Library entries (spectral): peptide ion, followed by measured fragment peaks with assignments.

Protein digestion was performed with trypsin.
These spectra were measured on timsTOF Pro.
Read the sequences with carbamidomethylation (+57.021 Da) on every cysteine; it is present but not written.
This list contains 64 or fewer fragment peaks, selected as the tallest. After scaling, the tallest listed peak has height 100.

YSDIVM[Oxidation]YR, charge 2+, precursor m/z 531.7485
206.091	5	?
208.105	4	?
279.132	4	?
288.153	3	?
298.136	4	?
316.147	3	?
328.134	4	?
335.192	4	?
339.180	3	?
348.116	16	b3-H2O
361.197	3	?
366.127	7	b3
377.167	3	?
387.163	4	?
387.175	3	?
394.192	6	?
404.192	17	?
411.223	8	?
421.215	7	?
428.212	4	?
436.152	3	?
461.244	3	?
464.190	4	?
493.263	10	?
503.261	10	?
520.285	51	y4-CH4SO
528.330	3	?
562.291	3	?
563.364	3	?
567.254	4	y4-NH3
584.284	13	y4
585.286	18	?
590.326	5	?
608.352	3	?
630.335	3	?
633.327	3	?
633.367	36	y5-CH4SO
635.380	4	?
669.370	3	?
683.354	4	?
697.369	10	y5
704.413	5	?
731.382	3	?
737.324	4	?
741.372	3	?
748.398	58	y6-CH4SO
794.388	6	y6-H2O
802.398	3	?
803.391	5	?
804.356	4	?
808.417	3	?
812.399	17	y6
812.422	4	?
817.408	8	?
817.437	6	?
822.374	4	?
833.462	4	?
835.427	100	y7-CH4SO
835.460	9	?
884.407	5	?
892.386	6	?
899.431	19	y7
901.482	3	?
902.434	3	?
How sure: firm, 99%

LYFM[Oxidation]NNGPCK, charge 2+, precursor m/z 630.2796
287.114	7	?
290.117	11	y2-NH3
311.139	10	?
352.084	7	?
357.156	7	?
396.651	8	?
404.196	39	y3
407.207	9	?
412.153	8	?
415.181	8	?
418.168	7	?
421.208	18	?
453.199	7	?
460.206	15	?
461.214	56	y4
463.218	9	?
500.698	10	?
508.260	7	?
512.261	12	?
514.257	8	?
540.219	16	?
544.764	12	?
549.737	13	?
550.272	7	?
559.229	9	?
562.302	7	?
565.723	11	?
573.735	17	y9++
575.263	19	y5
584.074	8	?
590.291	7	?
590.795	8	?
591.735	7	?
599.298	11	?
611.175	7	?
621.812	7	?
635.217	7	?
640.303	9	?
644.281	16	?
671.273	22	?
687.329	7	?
689.300	66	y6
694.347	28	?
755.308	13	?
772.337	58	y7-CH4SO
777.386	35	?
783.316	14	?
817.322	11	?
836.335	59	y7
841.384	30	?
847.307	21	?
876.460	20	?
900.503	7	?
902.380	14	?
903.397	10	?
903.438	10	?
919.408	96	y8-CH4SO
920.481	11	?
940.457	10	?
983.401	100	y8
985.434	8	?
994.377	7	?
1082.475	30	?
1259.578	21	?
How sure: firm, 99%

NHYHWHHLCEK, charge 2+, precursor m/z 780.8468
228.112	2	?
258.143	2	y2-H2O
324.146	1	?
397.155	2	b3-H2O
403.164	3	int LCE
415.163	4	b3
461.197	2	?
491.203	2	?
525.788	2	?
541.225	2	?
541.642	2	?
549.268	6	y4
553.234	2	?
557.609	2	?
558.235	1	?
566.286	2	?
567.595	2	?
567.617	2	?
572.755	2	?
605.636	2	?
606.684	1	?
609.573	2	?
613.616	2	?
628.593	2	?
643.772	6	?
646.292	3	y9-H2O++
652.290	1	?
655.298	2	y9++
655.740	1	?
656.311	3	?
656.698	2	?
668.318	2	y5-H2O
681.582	3	?
686.325	4	y5
698.793	2	b10-H2O++
699.786	2	?
708.805	3	?
724.320	3	?
725.821	2	?
726.956	3	?
738.310	3	b5
738.335	2	?
754.994	3	?
755.307	1	?
763.348	2	?
771.830	18	precursor-H2O++
772.045	2	?
783.485	1	?
805.385	2	y6-H2O
823.382	17	y6
875.357	6	b6
977.430	2	?
995.387	2	b7-NH3
1009.458	1	y7
1010.472	3	?
1091.318	1	?
1125.495	2	b8
1127.513	1	?
1146.528	2	y8
1147.535	5	?
1309.572	5	y9
1525.650	7	?
1542.657	32	?
1560.686	100	precursor
How sure: firm, 99%